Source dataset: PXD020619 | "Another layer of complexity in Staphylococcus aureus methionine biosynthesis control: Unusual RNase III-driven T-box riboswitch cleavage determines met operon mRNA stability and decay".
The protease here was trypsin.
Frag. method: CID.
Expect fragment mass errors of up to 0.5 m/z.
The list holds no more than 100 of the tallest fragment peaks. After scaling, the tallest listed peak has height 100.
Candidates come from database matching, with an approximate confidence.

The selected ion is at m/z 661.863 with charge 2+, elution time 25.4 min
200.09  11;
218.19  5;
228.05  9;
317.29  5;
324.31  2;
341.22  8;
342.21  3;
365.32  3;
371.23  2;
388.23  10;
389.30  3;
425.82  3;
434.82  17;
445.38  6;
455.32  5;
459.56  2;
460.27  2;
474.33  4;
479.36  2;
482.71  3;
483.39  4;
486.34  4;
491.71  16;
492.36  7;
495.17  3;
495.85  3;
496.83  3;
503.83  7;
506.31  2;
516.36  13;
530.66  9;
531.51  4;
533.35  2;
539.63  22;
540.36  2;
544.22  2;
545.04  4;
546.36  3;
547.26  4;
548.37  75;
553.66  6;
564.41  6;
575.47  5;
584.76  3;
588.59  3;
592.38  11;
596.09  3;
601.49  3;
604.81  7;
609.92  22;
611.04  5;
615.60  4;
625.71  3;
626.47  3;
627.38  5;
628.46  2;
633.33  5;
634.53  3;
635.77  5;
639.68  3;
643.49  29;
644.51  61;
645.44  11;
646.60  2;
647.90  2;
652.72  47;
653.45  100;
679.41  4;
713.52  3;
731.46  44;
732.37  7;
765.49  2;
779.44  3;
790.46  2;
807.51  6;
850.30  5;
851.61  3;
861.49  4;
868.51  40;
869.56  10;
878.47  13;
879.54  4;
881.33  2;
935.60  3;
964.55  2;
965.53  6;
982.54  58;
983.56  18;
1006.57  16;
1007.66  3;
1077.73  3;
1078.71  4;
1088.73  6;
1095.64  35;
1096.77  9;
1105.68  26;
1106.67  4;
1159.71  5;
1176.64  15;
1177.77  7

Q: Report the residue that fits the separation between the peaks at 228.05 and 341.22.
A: Here the gap is 113.17, a match for leucine or isoleucine (L/I) with its residue mass of 113.08.

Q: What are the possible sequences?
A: NIINHSQAGAVAK (firm, 99%)

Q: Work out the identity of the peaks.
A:
200.09  a2+ or y2-H2O+
218.19  y2+
228.05  b2+
317.29  y3+
324.31  b3-NH3+
341.22  b3+
371.23  y4-NH3+
388.23  y4+
389.30  y4+ isotope
434.82  y9++
445.38  y5+
455.32  b4+
491.71  y10++
516.36  y6+
548.37  y11++
564.41  a5+
592.38  b5+
627.38  y7-NH3+
628.46  y7-NH3+ isotope
644.51  y7+
645.44  y7+ isotope
652.72  parent-H2O++
679.41  b6+
713.52  y8-H2O+
731.46  y8+
732.37  y8+ isotope
779.44  a7+
790.46  b7-NH3+
807.51  b7+
861.49  b8-NH3+
868.51  y9+
869.56  y9+ isotope
878.47  b8+
879.54  b8+ isotope
935.60  b9+
964.55  y10-H2O+
965.53  y10-NH3+
982.54  y10+
983.56  y10+ isotope
1006.57  b10+
1007.66  b10+ isotope
1095.64  y11+
1096.77  y11+ isotope
1105.68  b11+
1106.67  b11+ isotope
1159.71  b12-NH3+
1176.64  b12+
1177.77  b12+ isotope

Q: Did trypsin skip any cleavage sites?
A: None were missed.

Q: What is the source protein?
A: Uncharacterized protein (NWMN_0993, A0A0H3K7G2), residues 266 to 278 (other genes whose proteins hold it: 1).

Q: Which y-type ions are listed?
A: y2, y3, y4, y5, y6, y7, y8, y9, y10 and y11.

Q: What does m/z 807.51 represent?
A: m/z 807.51 is labelled b7+, which refers to the first 7 residues (NIINHSQ), charge 1+.